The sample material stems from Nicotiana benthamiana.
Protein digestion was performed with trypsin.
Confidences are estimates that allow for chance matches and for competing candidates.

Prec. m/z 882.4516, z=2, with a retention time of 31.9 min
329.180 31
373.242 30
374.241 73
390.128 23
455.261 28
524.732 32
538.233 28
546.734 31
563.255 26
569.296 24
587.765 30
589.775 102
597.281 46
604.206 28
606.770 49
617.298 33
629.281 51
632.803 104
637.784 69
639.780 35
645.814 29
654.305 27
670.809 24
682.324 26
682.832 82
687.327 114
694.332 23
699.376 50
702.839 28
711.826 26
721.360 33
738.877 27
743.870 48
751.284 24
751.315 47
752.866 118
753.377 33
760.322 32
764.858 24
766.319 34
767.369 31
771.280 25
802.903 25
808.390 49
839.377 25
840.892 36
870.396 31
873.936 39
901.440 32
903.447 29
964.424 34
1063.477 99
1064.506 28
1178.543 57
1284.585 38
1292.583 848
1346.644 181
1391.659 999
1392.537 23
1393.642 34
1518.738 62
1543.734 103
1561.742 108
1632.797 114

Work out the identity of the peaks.
329.180	b3
373.242	y4
589.775	b10++
637.784	b11-H2O++
687.327	b12-H2O++
699.376	b6
743.870	b13-H2O++
752.866	b13++
808.390	b15-NH3++
873.936	p-NH3++
901.440	b8
1064.506	b9
1178.543	b10
1292.583	b11
1391.659	b12
1543.734	b14-H2O
1561.742	b14
1632.797	b15

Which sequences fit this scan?
  TVQVDRSDYNNVIGAL (0.99)